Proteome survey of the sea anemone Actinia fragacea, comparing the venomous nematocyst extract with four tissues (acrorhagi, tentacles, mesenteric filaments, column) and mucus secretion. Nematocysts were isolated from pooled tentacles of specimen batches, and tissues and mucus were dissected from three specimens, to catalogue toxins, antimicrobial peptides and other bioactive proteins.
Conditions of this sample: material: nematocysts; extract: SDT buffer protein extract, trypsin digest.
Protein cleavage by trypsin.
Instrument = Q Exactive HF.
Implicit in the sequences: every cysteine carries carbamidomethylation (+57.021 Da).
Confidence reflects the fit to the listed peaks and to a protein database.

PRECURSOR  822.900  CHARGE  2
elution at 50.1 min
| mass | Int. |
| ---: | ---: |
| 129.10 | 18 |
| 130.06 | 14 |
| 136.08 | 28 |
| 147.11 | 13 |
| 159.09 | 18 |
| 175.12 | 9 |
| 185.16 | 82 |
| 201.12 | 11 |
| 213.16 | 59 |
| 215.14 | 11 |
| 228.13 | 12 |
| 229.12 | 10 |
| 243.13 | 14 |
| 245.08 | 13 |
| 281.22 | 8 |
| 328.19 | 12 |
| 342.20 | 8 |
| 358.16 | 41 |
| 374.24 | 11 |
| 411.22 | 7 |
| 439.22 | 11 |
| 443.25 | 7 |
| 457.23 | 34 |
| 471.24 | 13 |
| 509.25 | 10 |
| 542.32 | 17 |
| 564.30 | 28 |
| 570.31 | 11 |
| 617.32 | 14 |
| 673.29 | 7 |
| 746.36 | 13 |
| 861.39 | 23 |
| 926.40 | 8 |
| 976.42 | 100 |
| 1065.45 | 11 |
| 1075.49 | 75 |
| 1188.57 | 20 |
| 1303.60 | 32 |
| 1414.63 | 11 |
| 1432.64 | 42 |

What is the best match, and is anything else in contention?
VLEDLVDDENENIK
ID confidence: 99%

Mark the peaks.
976.42 [y8], 185.16 [a2], 1075.49 [y9], 213.16 [b2], 1432.64 [y12], 358.16 [int LED], 457.23 [b4], 1303.60 [y11], 861.39 [y7], 1188.57 [y10], 129.10 [y1-H2O], 542.32 [a5], 617.32 [y5], 243.13 [int LE], 746.36 [y6], 245.08 [int ED], 471.24 [int LEDL], 147.11 [y1], 228.13 [int NI], 328.19 [int DLV], 1414.63 [y12-H2O], 374.24 [y3], 570.31 [b5], 201.12 [int DL-CO], 439.22 [b4-H2O], 215.14 [int LE-CO], 229.12 [int DL], 342.20 [b3]